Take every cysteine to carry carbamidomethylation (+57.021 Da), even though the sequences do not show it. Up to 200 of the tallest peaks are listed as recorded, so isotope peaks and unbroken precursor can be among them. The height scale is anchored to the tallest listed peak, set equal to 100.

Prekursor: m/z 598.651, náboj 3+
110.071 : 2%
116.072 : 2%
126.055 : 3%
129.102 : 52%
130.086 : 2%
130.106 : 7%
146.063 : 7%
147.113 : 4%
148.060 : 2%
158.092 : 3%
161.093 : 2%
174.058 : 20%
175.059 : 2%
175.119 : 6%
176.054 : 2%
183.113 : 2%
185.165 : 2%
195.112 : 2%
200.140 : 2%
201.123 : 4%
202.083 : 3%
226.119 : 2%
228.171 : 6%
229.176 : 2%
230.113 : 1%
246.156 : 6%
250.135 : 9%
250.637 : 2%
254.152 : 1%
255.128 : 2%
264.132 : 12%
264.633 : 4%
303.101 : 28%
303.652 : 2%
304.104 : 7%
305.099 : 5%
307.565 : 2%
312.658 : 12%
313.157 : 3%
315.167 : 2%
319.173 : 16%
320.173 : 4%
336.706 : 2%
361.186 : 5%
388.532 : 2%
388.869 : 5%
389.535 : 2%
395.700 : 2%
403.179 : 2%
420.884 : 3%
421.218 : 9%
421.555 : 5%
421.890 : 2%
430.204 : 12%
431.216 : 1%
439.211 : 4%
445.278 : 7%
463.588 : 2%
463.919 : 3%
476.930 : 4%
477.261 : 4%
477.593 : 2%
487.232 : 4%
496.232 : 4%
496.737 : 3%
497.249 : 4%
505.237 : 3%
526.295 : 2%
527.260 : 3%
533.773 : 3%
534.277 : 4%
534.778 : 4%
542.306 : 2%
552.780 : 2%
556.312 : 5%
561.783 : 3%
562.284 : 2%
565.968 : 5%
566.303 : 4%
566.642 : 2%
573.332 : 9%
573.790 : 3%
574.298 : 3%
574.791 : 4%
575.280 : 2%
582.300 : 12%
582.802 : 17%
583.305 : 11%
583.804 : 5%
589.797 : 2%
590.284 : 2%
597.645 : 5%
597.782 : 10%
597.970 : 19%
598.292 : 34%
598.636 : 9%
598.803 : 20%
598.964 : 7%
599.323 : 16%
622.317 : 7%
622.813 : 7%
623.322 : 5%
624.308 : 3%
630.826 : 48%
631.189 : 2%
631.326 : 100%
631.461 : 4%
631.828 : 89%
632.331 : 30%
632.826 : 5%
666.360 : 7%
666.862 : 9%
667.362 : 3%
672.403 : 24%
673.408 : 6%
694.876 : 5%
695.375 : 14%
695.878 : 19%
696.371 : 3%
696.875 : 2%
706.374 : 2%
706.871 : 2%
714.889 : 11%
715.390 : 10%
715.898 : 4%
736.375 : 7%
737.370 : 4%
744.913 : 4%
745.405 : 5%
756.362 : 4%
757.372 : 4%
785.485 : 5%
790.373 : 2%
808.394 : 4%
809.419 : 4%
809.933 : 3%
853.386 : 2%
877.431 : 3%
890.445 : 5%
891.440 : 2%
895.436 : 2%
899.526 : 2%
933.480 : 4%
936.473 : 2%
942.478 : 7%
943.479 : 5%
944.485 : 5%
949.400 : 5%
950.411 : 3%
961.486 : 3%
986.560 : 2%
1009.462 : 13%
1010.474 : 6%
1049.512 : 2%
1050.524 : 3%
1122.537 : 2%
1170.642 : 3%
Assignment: ARDSPPPSSNIVQGQIK
Assignment confidence: 0.99
Alternative assignments: n/a
Mods: none | Matched intensity: 22% | Bond coverage: 11 of 16 | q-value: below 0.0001 | Precursor neutral mass: 1792.931 Da | Order taken from the database: A1-S4, G14-I16
What each peak is: 129.102 (y1-H2O) | 130.086 (y1-NH3) | 130.106 (y1-H2O 13C) | 147.113 (y1) | 255.128 (b5-H2O++) | 264.132 (b5++) | 264.633 (b5++ 13C) | 303.652 (b6-H2O++) | 312.658 (b6++) | 313.157 (b6++ 13C) | 315.167 (SNI internal) | 336.706 (y6++) | 361.186 (b7++) | 395.700 (b8-H2O++) | 430.204 (b4) | 439.211 (b9-H2O++) | 445.278 (y4) | 496.232 (b10-H2O++) | 496.737 (b10-H2O++ 13C) | 505.237 (b10++) | 527.260 (b5) | 552.780 (b11-H2O++) | 556.312 (y5-NH3) | 561.783 (b11++) | 562.284 (b11++ 13C) | 573.332 (y5) | 624.308 (b6) | 672.403 (y6) | 673.408 (y6 13C) | 785.485 (y7) | 790.373 (b8-H2O) | 808.394 (b8) | 877.431 (b9-H2O) | 895.436 (b9) | 899.526 (y8) | 986.560 (y9) | 1009.462 (b10) | 1010.474 (b10 13C) | 1122.537 (b11) | 1170.642 (y11)

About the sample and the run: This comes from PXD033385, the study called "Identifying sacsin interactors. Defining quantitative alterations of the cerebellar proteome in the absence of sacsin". The study covers Homo sapiens and Mus musculus. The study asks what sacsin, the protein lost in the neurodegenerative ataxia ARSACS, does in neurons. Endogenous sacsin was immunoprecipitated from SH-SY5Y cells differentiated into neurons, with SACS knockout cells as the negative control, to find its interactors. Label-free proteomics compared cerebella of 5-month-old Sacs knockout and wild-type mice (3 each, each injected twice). Recorded for this sample: strain: C57BL/6; material: cerebellum; genotype: Sacs knockout; extract: whole tissue lysate (8 M urea); method: Orbitrap Exploris 480. Enzyme: trypsin. Dissociation method: HCD.